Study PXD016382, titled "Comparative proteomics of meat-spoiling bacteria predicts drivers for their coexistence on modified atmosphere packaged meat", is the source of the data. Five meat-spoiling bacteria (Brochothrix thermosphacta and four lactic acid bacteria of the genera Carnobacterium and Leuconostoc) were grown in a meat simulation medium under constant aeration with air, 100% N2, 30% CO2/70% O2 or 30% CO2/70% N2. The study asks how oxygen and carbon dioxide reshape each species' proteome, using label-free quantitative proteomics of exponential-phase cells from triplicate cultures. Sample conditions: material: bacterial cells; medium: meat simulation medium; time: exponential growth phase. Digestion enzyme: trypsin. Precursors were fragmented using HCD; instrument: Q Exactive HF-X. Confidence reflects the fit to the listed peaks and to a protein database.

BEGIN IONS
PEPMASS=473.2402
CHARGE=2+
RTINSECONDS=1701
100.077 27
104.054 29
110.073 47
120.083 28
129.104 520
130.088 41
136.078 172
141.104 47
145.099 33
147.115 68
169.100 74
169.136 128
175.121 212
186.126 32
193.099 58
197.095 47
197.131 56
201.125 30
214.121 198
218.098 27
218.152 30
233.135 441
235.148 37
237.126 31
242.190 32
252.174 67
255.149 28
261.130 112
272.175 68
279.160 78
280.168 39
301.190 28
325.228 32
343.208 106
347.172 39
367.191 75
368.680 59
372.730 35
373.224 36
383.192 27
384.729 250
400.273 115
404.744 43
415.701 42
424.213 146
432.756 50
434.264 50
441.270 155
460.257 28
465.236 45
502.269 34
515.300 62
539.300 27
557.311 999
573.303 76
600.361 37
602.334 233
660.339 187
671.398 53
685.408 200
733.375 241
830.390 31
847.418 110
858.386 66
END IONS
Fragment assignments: 175.12 [y1+]; 255.15 [y2-NH3+]; 272.18 [y2+]; 373.22 [y3+]; 502.27 [y4+]; 573.30 [y5+]; 660.34 [y6+]
Candidates:
- GDISAETPR	0.90
Modified residues: none | Elemental formula: C38H64N12O16 | Theoretical neutral mass: 944.4563 Da | Matched intensity: 10% | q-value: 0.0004 | Peptide ends: one end was not made by the enzyme | Order not shown by the fragments: G1-I3